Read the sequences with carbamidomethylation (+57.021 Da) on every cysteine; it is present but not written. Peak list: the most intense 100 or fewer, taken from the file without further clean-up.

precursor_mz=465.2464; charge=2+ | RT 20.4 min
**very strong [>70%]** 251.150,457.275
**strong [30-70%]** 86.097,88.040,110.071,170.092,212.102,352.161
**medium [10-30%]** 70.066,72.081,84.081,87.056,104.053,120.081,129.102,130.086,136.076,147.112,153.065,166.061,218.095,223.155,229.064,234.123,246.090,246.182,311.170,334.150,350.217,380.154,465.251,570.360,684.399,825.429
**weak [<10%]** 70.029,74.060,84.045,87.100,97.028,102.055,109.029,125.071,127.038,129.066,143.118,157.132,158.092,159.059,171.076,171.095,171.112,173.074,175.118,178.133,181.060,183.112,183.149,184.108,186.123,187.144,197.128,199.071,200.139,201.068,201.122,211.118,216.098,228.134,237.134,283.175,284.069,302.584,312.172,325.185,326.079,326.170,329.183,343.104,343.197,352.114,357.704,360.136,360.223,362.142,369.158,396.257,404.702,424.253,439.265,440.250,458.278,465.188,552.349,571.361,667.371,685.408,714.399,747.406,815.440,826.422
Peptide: NMNLPNVK (confident)
Molecular formula: C39H68N12O12S | Share of listed intensity explained: 39% | Bond coverage: 7 of 7 | Protein match: Pyruvate kinase (PF3D7_0626800, C6KTA4) | Location: 192-199 | Measured neutral mass: 928.478 Da | Order not fixed by the main ion series: none
Fragment assignments: 70.07: Imm-P, 72.08: Imm-V, 84.08: Imm-K-NH3, 86.10: Imm-L/I, 87.06: a1+, 87.10: Imm-L/I iso1, 104.05: Imm-M, 129.10: y1-H2O+, 130.09: y1-NH3+, 147.11: y1+, 218.10: a2+, 229.06: b2-NH3+, 246.09: b2+, 246.18: y2+, 311.17: internal PNV, 312.17: internal PNV iso1, 325.19: internal NLP, 343.10: b3-NH3+, 343.20: y3-NH3+, 360.14: b3+, 360.22: y3+, 424.25: internal LPNV, 439.27: y4-H2O+, 440.25: y4-NH3+, 457.28: y4+, 458.28: y4+ iso1, 570.36: y5+, 571.36: y5+ iso1, 667.37: y6-NH3+, 684.40: y6+, 685.41: y6+ iso1, 815.44: y7+

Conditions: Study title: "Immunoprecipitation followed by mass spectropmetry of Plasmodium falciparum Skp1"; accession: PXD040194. Origin (species): Plasmodium falciparum 3D7. Digestion protease: trypsin. The instrument in this experiment was Q Exactive HF; ions were fragmented by HCD.